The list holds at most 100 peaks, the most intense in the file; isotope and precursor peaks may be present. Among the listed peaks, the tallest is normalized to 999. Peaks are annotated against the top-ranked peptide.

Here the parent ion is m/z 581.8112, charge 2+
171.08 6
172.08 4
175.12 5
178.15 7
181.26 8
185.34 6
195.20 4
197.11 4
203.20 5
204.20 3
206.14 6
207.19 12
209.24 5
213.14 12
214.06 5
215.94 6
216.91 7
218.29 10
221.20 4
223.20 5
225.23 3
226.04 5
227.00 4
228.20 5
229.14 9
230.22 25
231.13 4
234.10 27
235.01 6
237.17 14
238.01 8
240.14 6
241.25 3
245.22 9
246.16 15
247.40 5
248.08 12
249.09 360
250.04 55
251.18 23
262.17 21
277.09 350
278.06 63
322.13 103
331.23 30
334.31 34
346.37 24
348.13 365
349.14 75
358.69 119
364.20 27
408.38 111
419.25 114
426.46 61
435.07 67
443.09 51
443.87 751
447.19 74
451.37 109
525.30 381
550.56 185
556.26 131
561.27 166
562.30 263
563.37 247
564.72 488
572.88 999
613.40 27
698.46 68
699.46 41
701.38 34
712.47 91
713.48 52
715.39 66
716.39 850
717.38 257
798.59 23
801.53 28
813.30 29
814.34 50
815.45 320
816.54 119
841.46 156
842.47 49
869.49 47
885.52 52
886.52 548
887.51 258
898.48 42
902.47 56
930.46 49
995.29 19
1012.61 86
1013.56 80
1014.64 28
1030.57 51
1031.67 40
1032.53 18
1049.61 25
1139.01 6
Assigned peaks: {"572.88": "parent-H2O++", "716.39": "y6", "443.87": "y8++", "886.52": "y8", "525.30": "y9++", "348.13": "b3", "249.09": "a2", "277.09": "b2", "815.45": "y7", "562.30": "y5-NH3", "887.51": "y8 isotope", "717.38": "y6 isotope", "561.27": "y5-H2O", "841.46": "b7", "556.26": "a5", "358.69": "y6++", "816.54": "y7 isotope", "419.25": "a4", "408.38": "y7++", "451.37": "y4", "322.13": "y3", "712.47": "b6", "1012.61": "b9", "447.19": "b4", "698.46": "y6-H2O", "713.48": "b6 isotope", "842.47": "b7 isotope", "869.49": "y8-NH3", "898.48": "b8", "1049.61": "y9"}
Candidate: LYAVHQEGNK[Label:2H(4)] (confidence 99%)
Molecular formula: C51H75[2H]4N15O16
Matched intensity: 75%
Cleavages seen: 8 of 9
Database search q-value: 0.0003
Protein: T-complex protein 1 subunit theta (CCT8, P50990)
Protein's organism: Homo sapiens
Measured neutral mass: 1161.608 Da
Order not shown by the fragments: H5-Q6

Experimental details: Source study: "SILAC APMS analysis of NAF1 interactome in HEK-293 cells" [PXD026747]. Organism of origin: Homo sapiens. SILAC (light/medium/heavy) GFP-Trap IP, SDS-PAGE, ten gel slices, in-gel trypsin digestion, nanoLC on LTQ Orbitrap Elite, CID in ion trap. The sample: strain: Flp-In T-REx 293; material: cells; time: 3 h induction. The peptides result from digestion with trypsin. Instrument for these spectra: LTQ Orbitrap Elite. Fragment masses are of low resolution, good to about 0.5 m/z.